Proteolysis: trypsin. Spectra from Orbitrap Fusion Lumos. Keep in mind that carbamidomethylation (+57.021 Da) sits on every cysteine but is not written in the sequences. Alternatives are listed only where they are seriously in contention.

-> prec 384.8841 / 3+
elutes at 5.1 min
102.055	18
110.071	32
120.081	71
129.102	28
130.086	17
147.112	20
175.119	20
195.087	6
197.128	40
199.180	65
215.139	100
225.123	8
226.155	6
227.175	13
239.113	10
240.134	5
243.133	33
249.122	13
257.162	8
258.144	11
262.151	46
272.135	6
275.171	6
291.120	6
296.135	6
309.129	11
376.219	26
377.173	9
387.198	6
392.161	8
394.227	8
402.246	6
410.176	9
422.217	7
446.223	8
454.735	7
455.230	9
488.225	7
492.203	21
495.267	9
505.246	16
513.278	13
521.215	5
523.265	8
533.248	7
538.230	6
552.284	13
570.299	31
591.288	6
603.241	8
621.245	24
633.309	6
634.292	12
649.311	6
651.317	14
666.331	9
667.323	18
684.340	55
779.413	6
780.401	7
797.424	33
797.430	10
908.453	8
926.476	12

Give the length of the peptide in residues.
Length: 10 residues.

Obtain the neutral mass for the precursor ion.
1151.630 Da, where the mass equals 3 times (m/z − 1.00728).

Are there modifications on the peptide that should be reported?
No, nothing to report.

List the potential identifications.
1. LLELNGHTQK, probability 0.99

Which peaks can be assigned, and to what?
147.11 y1 | 275.17 y2 | 376.22 y3 | 513.28 y4 | 570.30 y5 | 684.34 y6 | 797.42 y7 | 926.48 y8 | 227.18 b2 | 129.10 y1-H2O | 130.09 y1-NH3 | 257.16 y2-H2O | 258.14 y2-NH3 | 495.27 y4-H2O | 552.28 y5-H2O | 666.33 y6-H2O | 779.41 y7-H2O | 780.40 y7-NH3 | 908.45 y8-H2O | 454.74 y8-H2O++ | 199.18 a2 | 296.14 internal-GHT | 309.13 internal-NGH | 410.18 internal-NGHT | 422.22 internal-LNGH | 102.06 imm E | 110.07 imm H

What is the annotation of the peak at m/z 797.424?
The ion y7 accounts for m/z 797.424: the last 7 residues (LNGHTQK), charge 1+.

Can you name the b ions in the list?
b2.

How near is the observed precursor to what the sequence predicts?
The error is +0.5 ppm relative to the theoretical m/z of 384.8839.

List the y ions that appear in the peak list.
y1, y2, y3, y4, y5, y6, y7 and y8.